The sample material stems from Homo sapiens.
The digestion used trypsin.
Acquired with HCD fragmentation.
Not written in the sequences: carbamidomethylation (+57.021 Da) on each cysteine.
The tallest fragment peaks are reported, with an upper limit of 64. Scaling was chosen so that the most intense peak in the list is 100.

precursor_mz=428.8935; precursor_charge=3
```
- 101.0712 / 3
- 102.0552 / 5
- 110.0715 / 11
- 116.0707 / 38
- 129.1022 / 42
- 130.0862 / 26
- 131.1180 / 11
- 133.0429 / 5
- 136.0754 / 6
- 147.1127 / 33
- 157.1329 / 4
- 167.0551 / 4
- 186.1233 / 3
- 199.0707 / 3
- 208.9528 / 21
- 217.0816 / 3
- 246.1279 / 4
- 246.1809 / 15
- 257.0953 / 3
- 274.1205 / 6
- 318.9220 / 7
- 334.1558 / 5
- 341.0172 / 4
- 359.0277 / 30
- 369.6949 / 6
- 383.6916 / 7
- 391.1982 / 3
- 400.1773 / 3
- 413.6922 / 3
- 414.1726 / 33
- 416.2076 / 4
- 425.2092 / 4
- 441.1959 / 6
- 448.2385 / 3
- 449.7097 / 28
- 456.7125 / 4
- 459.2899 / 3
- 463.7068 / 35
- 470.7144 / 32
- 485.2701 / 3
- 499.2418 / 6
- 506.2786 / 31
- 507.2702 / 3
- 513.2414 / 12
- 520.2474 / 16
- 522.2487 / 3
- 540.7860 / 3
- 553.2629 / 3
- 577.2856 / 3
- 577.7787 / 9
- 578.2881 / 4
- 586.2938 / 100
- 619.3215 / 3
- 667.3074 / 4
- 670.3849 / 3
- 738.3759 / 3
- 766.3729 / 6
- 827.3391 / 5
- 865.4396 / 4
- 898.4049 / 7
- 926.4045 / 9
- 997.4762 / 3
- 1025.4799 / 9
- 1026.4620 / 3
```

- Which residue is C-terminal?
  K = lysine.

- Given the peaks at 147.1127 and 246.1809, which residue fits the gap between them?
  It works out to 99.0682, which fits valine (V) (residue mass 99.0684).

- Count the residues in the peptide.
  Residue count: 10.

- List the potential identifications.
  ICVRHCNVVK - 99%

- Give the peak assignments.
  147.1127 → y1
246.1809 → y2
459.2899 → y4
619.3215 → y5
506.2786 → y8^2
586.2938 → y9^2
391.1982 → y9^3
274.1205 → b2
413.6922 → b6^2
470.7144 → b7^2
520.2474 → b8^2
129.1022 → y1-18
130.0862 → y1-17
577.7787 → y9-17^2
246.1279 → a2
416.2076 → CVR internal
553.2629 → CVRH internal
110.0715 → imm H
133.0429 → imm C(cam)